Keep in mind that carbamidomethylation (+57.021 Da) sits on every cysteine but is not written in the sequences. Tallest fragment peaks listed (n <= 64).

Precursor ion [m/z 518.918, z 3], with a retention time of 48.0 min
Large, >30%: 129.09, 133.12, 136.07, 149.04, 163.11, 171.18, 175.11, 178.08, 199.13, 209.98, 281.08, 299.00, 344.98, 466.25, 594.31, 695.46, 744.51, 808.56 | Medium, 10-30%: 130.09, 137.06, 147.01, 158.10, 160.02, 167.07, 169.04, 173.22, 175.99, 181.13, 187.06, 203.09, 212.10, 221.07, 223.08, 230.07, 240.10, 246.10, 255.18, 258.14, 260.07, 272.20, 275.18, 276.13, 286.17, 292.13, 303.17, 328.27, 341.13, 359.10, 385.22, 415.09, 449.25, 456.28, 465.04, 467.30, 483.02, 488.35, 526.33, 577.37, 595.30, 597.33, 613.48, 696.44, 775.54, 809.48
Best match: VVEQMCITQYQR - 50% or VVEQMCLTQYQR - 50%
The I/L forms fit the peaks equally well.
Measured neutral mass: 1553.732 Da
Assignments, assuming the first: y1 175.11, y2 303.17, y3 466.25, y4 594.31, y5 695.46, y6 808.56, b2 199.13, b3 328.27, b4 456.28, y1-NH3 158.10, y2-NH3 286.17, y3-NH3 449.25, b2-H2O 181.13, a2 171.18, immonium Y 136.07, y3 M+1 467.30, y4 M+1 595.30, y5 M+1 696.44, y6 M+1 809.48

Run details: Proteins were proteolysed with trypsin. Dissociation method: HCD. Fragments were measured at unit resolution, so match them within 0.5 m/z.